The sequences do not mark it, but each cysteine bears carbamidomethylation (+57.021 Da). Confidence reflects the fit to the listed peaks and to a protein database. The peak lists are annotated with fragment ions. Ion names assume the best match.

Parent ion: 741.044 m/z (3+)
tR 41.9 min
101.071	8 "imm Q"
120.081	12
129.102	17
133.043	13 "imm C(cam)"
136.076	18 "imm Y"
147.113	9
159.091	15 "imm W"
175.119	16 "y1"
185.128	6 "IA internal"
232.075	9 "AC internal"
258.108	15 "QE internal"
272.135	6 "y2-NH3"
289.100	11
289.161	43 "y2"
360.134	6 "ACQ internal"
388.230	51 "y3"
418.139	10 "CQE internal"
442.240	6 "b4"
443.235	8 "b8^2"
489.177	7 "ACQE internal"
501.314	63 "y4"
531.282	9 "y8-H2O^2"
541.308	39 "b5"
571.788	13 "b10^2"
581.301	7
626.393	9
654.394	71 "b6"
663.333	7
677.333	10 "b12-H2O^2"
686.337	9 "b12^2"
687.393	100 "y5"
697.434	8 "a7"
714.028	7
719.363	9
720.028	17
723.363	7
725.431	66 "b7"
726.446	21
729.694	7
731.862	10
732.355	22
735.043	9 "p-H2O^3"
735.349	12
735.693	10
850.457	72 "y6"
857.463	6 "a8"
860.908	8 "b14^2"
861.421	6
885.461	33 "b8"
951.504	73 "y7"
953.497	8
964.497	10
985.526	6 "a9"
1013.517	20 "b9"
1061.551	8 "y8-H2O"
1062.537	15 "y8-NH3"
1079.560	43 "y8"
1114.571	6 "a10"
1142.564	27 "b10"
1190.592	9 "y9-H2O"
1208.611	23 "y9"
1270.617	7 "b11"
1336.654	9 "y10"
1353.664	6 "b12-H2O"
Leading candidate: GDRLVIACQEQTYWLVNR - 99%
Formula: C97H153N29O29S
Share of listed intensity explained: 82%
Bond coverage: 14 of 17
Measured neutral mass: 2220.110 Da
Residues the ladder does not order: G1-L4

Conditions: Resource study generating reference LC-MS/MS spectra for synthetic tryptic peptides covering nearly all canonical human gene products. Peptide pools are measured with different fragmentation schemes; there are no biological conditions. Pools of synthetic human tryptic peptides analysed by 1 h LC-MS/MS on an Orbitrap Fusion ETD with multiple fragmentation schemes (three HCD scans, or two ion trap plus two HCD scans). For these spectra the fragmentation method was HCD. Sample: chemically synthesised peptides.